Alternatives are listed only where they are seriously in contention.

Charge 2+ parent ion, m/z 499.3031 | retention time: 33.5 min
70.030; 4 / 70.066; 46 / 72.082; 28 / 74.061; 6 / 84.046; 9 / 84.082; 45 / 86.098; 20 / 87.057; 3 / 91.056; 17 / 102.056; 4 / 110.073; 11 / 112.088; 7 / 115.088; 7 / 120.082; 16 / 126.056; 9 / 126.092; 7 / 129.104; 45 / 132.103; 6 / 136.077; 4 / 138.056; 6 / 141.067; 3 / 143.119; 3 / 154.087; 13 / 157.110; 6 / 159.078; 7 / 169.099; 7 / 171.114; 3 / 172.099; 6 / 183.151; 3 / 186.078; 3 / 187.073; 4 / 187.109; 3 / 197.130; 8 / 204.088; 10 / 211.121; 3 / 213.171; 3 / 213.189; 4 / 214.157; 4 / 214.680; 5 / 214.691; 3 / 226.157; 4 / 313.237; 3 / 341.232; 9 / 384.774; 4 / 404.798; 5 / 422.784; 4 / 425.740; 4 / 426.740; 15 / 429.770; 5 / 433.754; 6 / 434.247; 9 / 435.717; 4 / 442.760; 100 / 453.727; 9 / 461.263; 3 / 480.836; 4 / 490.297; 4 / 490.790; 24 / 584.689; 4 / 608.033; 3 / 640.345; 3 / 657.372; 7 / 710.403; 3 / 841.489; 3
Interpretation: RAIPASNRL
Posterior probability: 98%
Chemical formula: C42H76N16O12
Mass error: +8.8 ppm
Share of listed intensity explained: 23%
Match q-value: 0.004
Species: Homo sapiens
Fragment assignments:
70.030; 4 n/a / 70.066; 46 P immonium / 72.082; 28 n/a / 74.061; 6 n/a / 84.046; 9 n/a / 84.082; 45 n/a / 86.098; 20 L/I immonium / 87.057; 3 N immonium / 91.056; 17 n/a / 102.056; 4 n/a / 110.073; 11 n/a / 112.088; 7 R-NH3 immonium / 115.088; 7 n/a / 120.082; 16 n/a / 126.056; 9 n/a / 126.092; 7 n/a / 129.104; 45 n/a / 132.103; 6 y1 / 136.077; 4 n/a / 138.056; 6 n/a / 141.067; 3 n/a / 143.119; 3 n/a / 154.087; 13 n/a / 157.110; 6 n/a / 159.078; 7 n/a / 169.099; 7 n/a / 171.114; 3 n/a / 172.099; 6 n/a / 183.151; 3 n/a / 186.078; 3 n/a / 187.073; 4 n/a / 187.109; 3 n/a / 197.130; 8 n/a / 204.088; 10 n/a / 211.121; 3 b2-NH3 / 213.171; 3 n/a / 213.189; 4 n/a / 214.157; 4 n/a / 214.680; 5 n/a / 214.691; 3 n/a / 226.157; 4 n/a / 313.237; 3 a3 / 341.232; 9 b3 / 384.774; 4 n/a / 404.798; 5 n/a / 422.784; 4 n/a / 425.740; 4 n/a / 426.740; 15 n/a / 429.770; 5 n/a / 433.754; 6 b8(2+) / 434.247; 9 n/a / 435.717; 4 n/a / 442.760; 100 n/a / 453.727; 9 n/a / 461.263; 3 n/a / 480.836; 4 n/a / 490.297; 4 p-H2O(2+) / 490.790; 24 p-NH3(2+) / 584.689; 4 n/a / 608.033; 3 n/a / 640.345; 3 y6-NH3 / 657.372; 7 y6 / 710.403; 3 b7 / 841.489; 3 y8

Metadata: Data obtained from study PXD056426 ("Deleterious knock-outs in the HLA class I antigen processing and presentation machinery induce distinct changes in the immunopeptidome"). Organism: Homo sapiens. Conditions of this sample: strain: HAP1; material: cultured cells; extract: HLA class I immunopeptides (W6/32 immunoprecipitation). The peptides were analyzed without enzymatic digestion. Which instrument and fragmentation? Q Exactive HF and HCD.